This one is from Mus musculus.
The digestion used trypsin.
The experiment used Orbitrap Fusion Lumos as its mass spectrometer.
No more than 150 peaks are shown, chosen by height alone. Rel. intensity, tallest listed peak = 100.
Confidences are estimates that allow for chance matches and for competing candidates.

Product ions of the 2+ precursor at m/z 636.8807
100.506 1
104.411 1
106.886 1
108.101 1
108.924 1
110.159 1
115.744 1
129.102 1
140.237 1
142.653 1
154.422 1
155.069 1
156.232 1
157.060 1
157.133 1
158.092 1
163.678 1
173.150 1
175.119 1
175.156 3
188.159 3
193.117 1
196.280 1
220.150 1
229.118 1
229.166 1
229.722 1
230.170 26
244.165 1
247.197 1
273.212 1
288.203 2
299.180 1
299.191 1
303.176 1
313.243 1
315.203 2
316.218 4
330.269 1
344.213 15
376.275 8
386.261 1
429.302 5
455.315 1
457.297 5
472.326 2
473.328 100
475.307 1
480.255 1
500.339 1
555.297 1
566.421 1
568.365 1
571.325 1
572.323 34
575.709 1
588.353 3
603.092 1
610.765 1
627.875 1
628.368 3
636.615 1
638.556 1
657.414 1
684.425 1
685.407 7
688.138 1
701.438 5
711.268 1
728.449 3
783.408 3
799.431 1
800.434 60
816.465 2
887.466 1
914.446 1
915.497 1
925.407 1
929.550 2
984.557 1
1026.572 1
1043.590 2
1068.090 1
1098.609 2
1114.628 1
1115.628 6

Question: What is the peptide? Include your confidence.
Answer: (tmt)-NLDIDPK(tmt) [confident]

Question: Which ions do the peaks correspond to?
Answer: 229.118 = int(LD) | 230.170 = whole tag | 316.218 = a1 | 344.213 = b1 | 376.275 = y1 | 429.302 = a2 | 455.315 = y2-18 | 457.297 = b2 | 473.328 = y2 | 555.297 = b3-17 | 571.325 = y3-17 | 572.323 = b3 | 588.353 = y3 | 627.875 = parent-18^2+ | 628.368 = parent-17^2+ | 657.414 = a4 | 685.407 = b4 | 701.438 = y4 | 783.408 = b5-17 | 799.431 = y5-17 | 800.434 = b5 | 816.465 = y5 | 929.550 = y6

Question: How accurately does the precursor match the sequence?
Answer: The mass error is -1.8 ppm, as the calculated m/z is 636.8818.

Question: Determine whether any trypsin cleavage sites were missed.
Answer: No, none.